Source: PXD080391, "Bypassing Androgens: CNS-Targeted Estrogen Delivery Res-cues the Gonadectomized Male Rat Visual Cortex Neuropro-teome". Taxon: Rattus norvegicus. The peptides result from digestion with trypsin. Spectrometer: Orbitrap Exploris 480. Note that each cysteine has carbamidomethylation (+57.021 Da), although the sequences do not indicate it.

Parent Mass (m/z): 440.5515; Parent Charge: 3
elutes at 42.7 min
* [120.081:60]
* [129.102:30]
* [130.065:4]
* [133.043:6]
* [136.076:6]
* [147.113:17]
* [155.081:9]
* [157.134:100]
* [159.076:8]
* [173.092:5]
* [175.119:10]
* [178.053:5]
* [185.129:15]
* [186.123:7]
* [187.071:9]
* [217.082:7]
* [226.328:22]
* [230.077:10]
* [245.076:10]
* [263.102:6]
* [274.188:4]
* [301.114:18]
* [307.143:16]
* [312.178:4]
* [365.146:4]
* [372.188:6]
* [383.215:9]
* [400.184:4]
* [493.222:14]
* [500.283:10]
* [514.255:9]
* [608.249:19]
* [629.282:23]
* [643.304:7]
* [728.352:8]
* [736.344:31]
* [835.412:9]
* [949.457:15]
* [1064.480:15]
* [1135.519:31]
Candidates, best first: {"AIADNVKDWCK": "99%"}
Monoisotopic mass: 1318.6340 Da; Error: -1.0 ppm; Explained intensity: 61%; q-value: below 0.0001; Neutral mass: 1318.633 Da; Stretches of unproven order: A1-I2
Ions assigned:
129.102	y1-18
133.043	immonium C(cam)
147.113	y1
157.134	a2
159.076	int AD-28
185.129	b2
187.071	int AD
230.077	int DN
301.114	int ADN
307.143	y2
400.184	int ADNV
493.222	y3
608.249	y4
736.344	y5
835.412	y6
949.457	y7
1064.480	y8
1135.519	y9
Likely interfering peptide: EAFDEVDMAHR (3+), giving y1 175.119, y2 312.178, y3 383.215, y4 514.255, y5 629.282, y6 728.352